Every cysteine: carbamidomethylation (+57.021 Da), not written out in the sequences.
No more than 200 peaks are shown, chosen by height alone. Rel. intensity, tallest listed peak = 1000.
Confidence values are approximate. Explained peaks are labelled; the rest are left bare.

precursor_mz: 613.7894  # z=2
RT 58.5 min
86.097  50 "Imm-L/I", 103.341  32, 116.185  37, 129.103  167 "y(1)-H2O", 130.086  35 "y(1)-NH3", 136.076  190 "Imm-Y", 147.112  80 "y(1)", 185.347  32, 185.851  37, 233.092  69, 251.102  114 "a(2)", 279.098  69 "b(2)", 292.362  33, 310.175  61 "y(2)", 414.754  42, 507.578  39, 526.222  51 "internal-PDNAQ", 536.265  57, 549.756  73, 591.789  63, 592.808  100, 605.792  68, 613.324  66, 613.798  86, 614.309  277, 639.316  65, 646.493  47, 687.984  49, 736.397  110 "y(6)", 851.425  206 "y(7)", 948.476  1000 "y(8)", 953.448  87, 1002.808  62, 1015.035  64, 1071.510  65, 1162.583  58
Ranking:
- YDPDNAQIYK [firm, 99%]
Monoisotopic mass: 1225.5615 Da
Error: +2.2 ppm
Measured neutral mass: 1225.564 Da
Order taken from the database: Y1-D2, N5-I8

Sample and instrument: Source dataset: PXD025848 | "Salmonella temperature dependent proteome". The sample material stems from Salmonella enterica subsp. enterica serovar Typhimurium str. 14028S. Sample details: strain: 14028s (NCTC 12023); genotype: wild type; material: whole cell lysate; treatment: growth temperature 20 °C; medium: LB medium. For digestion, trypsin was used. For these measurements the instrument was Q Exactive.